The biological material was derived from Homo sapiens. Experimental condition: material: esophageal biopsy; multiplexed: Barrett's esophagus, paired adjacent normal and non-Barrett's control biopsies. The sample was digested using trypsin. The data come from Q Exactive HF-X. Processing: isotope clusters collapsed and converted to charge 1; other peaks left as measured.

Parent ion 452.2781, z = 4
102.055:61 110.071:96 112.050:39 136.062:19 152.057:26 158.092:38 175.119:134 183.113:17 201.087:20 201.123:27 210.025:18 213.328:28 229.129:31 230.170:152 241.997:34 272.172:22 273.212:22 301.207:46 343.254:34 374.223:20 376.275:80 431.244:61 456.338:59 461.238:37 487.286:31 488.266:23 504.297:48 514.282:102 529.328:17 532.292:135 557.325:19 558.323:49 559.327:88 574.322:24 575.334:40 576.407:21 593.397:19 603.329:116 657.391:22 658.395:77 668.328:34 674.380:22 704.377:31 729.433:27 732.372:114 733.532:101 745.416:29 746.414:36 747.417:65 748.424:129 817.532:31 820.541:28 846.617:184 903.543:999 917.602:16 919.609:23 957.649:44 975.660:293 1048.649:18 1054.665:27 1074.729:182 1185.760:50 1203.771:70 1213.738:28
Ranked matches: {"(tmt)-GSGTAEVELK(tmt)K(tmt)": 0.99}
PTMs: a TMT 6/10/11-plex tag on the N-terminus, a TMT 6/10/11-plex tag on K10 and a TMT 6/10/11-plex tag on K11
Calculated mass: 1805.0867 Da
Precursor error: -1.9 ppm
Matched intensity: 42%
Bond coverage: 9 of 10
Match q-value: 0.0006
Residues the ladder does not order: G1-S2
Assignments:
- 102.06: immonium E
- 230.17: intact tag
- 374.22: b2
- 376.28: y1
- 431.24: b3
- 504.30: a4
- 514.28: b4-H2O
- 532.29: b4
- 575.33: a5
- 603.33: b5
- 704.38: a6
- 732.37: b6
- 733.53: y2
- 846.62: y3
- 957.65: y4-H2O
- 975.66: y4
- 1074.73: y5
- 1185.76: y6-H2O
- 1203.77: y6